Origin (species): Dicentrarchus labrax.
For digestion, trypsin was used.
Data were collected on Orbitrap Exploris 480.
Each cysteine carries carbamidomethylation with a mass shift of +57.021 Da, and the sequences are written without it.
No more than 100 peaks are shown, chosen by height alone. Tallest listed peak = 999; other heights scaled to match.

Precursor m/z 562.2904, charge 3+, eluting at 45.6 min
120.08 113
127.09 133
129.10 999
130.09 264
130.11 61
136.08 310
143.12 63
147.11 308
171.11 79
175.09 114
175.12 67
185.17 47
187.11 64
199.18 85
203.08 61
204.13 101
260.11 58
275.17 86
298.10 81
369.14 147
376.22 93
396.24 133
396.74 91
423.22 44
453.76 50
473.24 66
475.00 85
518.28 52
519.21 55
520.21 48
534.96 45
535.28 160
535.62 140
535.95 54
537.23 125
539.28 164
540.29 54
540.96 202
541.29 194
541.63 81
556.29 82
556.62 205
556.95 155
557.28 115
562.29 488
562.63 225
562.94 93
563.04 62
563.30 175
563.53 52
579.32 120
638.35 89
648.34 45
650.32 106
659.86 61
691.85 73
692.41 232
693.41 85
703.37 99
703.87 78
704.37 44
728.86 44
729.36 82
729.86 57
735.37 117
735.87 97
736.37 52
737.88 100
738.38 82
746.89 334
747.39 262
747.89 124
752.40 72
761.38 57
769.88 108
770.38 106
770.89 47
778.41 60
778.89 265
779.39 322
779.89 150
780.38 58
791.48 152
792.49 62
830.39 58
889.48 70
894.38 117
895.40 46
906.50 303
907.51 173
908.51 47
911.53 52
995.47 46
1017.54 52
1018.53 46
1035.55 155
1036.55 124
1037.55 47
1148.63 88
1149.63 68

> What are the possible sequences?
  KSSSM(+15.99)LEDVLRFEK: almost certain

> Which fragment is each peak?
y1-H2O 129.10
parent(3+) 562.29
y13-CH4SO(2+) 746.89
y13(2+)+i 779.39
y1 147.11
y7 906.50
y13(2+) 778.89
y1-NH3 130.09
y13-CH4SO(2+)+i 747.39
y5 692.41
parent(3+)+i 562.63
parent-NH3(3+) 556.62
parent-CH4SO(3+) 540.96
parent-CH4SO(3+)+i 541.29
y7+i 907.51
parent-NH3(3+)+i 556.95
y8 1035.55
y6 791.48
y13(2+)+2i 779.89
y6(2+) 396.24
b5 537.23
y8+i 1036.55
y13-CH4SO(2+)+2i 747.89
y4 579.32
b8 894.38
y12(2+) 735.37
parent-NH3(3+)+2i 557.28
immonium F 120.08
b13(2+) 769.88
b6 650.32
b13(2+)+i 770.38
y12-CH4SO(2+) 703.37
y12(2+)+i 735.87
y6(2+)+i 396.74
y9 1148.63
a3 275.17
y5+i 693.41
parent-H2O(3+) 556.29
parent-CH4SO(3+)+2i 541.63
y12-CH4SO(2+)+i 703.87
y11(2+) 691.85
y7-NH3 889.48
y9+i 1149.63
b5-CH4SO 473.24
y1-H2O+i 130.11
y11-CH4SO(2+) 659.86
b5-H2O(2+) 260.11
b8-CH4SO 830.39
y8-H2O 1017.54
y8(2+) 518.28
y12(2+)+2i 736.37
y7(2+) 453.76
b5-NH3 520.21
y8+2i 1037.55
y7+2i 908.51
y10(2+) 648.34
y3 423.22
y12-CH4SO(2+)+2i 704.37

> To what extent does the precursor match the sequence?
The error is -0.5 ppm relative to the theoretical m/z of 562.2907.

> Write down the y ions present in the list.
y1, y3, y4, y5, y6, y7, y8, y9, y10, y11, y12 and y13.